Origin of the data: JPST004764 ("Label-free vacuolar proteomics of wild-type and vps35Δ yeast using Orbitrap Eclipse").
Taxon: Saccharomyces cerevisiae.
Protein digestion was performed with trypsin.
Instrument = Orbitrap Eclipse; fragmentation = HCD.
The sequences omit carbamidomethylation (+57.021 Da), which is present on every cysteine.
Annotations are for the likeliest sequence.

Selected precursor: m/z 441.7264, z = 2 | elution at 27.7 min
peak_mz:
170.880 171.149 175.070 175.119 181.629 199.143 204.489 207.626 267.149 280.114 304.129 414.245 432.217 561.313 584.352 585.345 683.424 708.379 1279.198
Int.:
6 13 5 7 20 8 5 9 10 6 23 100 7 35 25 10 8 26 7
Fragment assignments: {"175.07": "b2", "175.12": "y1", "207.63": "y4(2+)", "304.13": "b3-H2O", "414.25": "y4", "561.31": "y5", "708.38": "y6"}
Proposed peptide: SSFFPAAR 99%
Calculated monoisotopic mass: 881.4396 Da
Bonds covered: 4 of 7
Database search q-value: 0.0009
Neutral mass: 881.438 Da